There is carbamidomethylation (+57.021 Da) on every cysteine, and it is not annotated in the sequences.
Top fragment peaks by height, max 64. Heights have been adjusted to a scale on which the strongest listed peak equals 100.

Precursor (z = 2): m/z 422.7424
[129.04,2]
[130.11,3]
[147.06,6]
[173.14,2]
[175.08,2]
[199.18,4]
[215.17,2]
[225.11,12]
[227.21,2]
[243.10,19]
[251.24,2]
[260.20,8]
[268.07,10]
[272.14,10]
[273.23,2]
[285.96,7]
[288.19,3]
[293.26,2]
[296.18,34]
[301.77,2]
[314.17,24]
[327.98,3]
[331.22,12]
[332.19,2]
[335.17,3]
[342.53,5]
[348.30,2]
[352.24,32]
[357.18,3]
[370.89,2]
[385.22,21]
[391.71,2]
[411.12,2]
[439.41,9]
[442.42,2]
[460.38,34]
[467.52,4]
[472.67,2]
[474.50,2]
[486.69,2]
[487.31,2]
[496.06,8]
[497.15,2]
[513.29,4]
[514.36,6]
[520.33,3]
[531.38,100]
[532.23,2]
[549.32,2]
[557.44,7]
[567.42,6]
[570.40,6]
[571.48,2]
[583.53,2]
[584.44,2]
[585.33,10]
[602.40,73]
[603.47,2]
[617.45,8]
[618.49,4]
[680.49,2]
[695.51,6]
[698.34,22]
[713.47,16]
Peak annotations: y1-NH3 (130.11) | y1 (147.06) | a2 (215.17) | b2-H2O (225.11) | b2 (243.10) | y2 (260.20) | b3-H2O (296.18) | b3 (314.17) | y3 (331.22) | y7 2+ (352.24) | a4 (357.18) | b4 (385.22) | y4 (460.38) | y5-H2O (513.29) | y5 (531.38) | y5 isotope (532.23) | b6 (585.33) | y6 (602.40) | y6 isotope (603.47) | b7 (698.34)
Peptide call: [Formyl]-ITAAEALK
Confidence: 75%
Other possibilities: IT[Formyl]AAEALK (confidence 10%); another sequence or form (confidence 15%)

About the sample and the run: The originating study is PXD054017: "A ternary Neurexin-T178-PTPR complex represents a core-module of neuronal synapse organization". Species in the dataset: Mus musculus and Rattus norvegicus. Sample conditions: material: brain membrane fraction; treatment: affinity purification with anti-GBRA1; method: Orbitrap Elite, CID top10. The proteins were cleaved with trypsin. Expect fragment mass errors of up to 0.5 m/z.